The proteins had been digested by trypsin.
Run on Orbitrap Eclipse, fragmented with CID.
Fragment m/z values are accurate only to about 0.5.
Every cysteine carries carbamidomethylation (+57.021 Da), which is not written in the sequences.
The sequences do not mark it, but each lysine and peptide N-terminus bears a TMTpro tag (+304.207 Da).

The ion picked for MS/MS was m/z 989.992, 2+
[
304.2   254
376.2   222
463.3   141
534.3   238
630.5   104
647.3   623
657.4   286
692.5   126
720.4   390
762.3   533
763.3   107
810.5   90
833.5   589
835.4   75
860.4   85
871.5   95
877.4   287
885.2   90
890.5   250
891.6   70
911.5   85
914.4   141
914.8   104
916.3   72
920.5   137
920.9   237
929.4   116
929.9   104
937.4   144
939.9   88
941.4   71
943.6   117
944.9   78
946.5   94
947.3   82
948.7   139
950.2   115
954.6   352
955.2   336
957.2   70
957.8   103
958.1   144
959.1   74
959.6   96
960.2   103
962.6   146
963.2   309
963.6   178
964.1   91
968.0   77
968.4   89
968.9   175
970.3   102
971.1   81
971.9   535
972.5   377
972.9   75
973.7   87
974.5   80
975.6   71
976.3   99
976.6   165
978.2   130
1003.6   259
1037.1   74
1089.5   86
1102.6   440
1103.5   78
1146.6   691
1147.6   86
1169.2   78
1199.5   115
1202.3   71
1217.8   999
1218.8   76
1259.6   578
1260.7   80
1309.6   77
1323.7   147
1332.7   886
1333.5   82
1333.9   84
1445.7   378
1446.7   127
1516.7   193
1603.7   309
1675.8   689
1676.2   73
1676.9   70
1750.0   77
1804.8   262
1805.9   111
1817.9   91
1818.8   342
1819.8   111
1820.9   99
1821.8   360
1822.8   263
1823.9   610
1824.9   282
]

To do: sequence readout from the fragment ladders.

The neutral mass calculated from the precursor m/z 989.992 and charge 2+ is 1977.969 Da.

y ions read from the C-terminal end; the starting point is water plus a proton (19.018):
y2 304.2: +285.2 = a gap that fits E + R, or V + W (order open)
y? 647.3: +343.1 = a gap (residues unknown)
y? 762.3: +115.0 = D
y? 877.4: +115.1 = D
y? 976.3: +98.9 = V
y? 1089.5: +113.2 = L/I
y? 1146.6: +57.1 = G
y? 1259.6: +113.0 = L/I
y? 1445.7: +186.1 = W
y? 1516.7: +71.0 = A
y? 1603.7: +87.0 = S
Spacing between the final y ion and MH+: 375.3 = A with the terminal +304.21

The b ions, taken from the N-terminus, build up from a proton (1.007):
b1 376.2: +375.2 = A with the terminal +304.21
b2 463.3: +87.1 = S
b3 534.3: +71.0 = A
b4 720.4: +186.1 = W
b5 833.5: +113.1 = L/I
b6 890.5: +57.0 = G
b7 1003.6: +113.1 = L/I
b8 1102.6: +99.0 = V
b9 1217.8: +115.2 = D
b10 1332.7: +114.9 = D
b? 1675.8: +343.1 = a gap (residues unknown)
b? 1804.8: +129.0 = E
Subtracting water and the last b ion from MH+: 156.2 = R

That gives ASAWLGLVDD[343.1 Da]ER; these steps do not settle the rest. Mass does not tell L from I, so L stands for either.

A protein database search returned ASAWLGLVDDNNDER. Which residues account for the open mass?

343.1: NND, 343.113 by calculation
The whole peptide comes to 1977.972 Da, against 1977.969 measured.

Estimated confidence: 99%
Labelled peaks:
- y2, 304.2
- b1, 376.2
- b2, 463.3
- b3, 534.3
- y11++, 630.5
- y5, 647.3
- a4, 692.5
- b4, 720.4
- y6, 762.3
- y6 isotope, 763.3
- b5, 833.5
- y7, 877.4
- b6, 890.5
- b6 isotope, 891.6
- y8, 976.3
- b7, 1003.6
- y9, 1089.5
- b8, 1102.6
- b8 isotope, 1103.5
- y10, 1146.6
- y10 isotope, 1147.6
- b9, 1217.8
- b9 isotope, 1218.8
- y11, 1259.6
- y11 isotope, 1260.7
- b10, 1332.7
- y12, 1445.7
- y13, 1516.7
- y14, 1603.7
- b13, 1675.8
- b14, 1804.8
- b14 isotope, 1805.9